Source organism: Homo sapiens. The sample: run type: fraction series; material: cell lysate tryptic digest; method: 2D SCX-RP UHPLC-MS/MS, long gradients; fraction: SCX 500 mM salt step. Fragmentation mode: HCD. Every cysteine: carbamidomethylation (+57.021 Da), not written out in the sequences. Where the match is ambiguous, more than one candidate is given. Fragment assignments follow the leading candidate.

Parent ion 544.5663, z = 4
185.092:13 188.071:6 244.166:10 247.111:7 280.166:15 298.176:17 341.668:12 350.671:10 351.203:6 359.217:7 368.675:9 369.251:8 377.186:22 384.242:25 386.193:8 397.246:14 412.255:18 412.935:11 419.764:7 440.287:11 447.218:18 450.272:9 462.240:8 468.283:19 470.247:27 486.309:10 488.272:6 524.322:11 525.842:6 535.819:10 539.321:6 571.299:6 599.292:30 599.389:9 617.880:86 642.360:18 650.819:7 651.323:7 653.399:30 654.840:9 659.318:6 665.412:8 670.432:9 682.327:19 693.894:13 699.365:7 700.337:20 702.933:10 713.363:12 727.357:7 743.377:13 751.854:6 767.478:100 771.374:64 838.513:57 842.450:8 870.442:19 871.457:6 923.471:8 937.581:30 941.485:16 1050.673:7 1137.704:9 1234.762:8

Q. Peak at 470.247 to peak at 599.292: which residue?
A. Measured gap 129.045 versus residue mass 129.043: a match to glutamate (E).

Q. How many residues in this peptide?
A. The peptide is 21 residues long.

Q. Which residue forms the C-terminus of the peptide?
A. Lysine, written K.

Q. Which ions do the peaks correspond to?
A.
y2: 244.166
y4: 486.309
y5: 599.389
y6: 670.432
y7: 767.478
y7++: 384.242
y8: 838.513
y8++: 419.764
y9: 937.581
y10: 1050.673
y10++: 525.842
y11: 1137.704
y12: 1234.762
y12++: 617.880
y12+++: 412.255
y13++: 653.399
y14++: 702.933
b4: 470.247
b5: 599.292
b6: 700.337
b6++: 350.671
b7: 771.374
b7++: 386.193
b8: 870.442
b9: 941.485
b6-H2O: 682.327
b6-H2O++: 341.668
b7-H2O++: 377.186
b9-H2O: 923.471
b9-H2O++: 462.240
a5: 571.299
a7: 743.377
a8: 842.450
PS internal: 185.092
PSL-H2O internal: 280.166
PSL internal: 298.176
PSLV internal: 397.246
PSLVA internal: 468.283
PALNK internal: 524.322

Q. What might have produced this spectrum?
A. RQGQETAVAPSLVAPALNKPK
P(correct): 99%

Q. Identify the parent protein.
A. Microtubule-associated protein RP/EB family member 1 (MAPRE1, Q15691), residues 130 to 150.

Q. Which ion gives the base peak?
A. The m/z 767.478 peak is y7, meaning the last 7 residues (PALNKPK), charge 1+.

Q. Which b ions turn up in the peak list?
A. b4, b5, b6, b7, b8 and b9.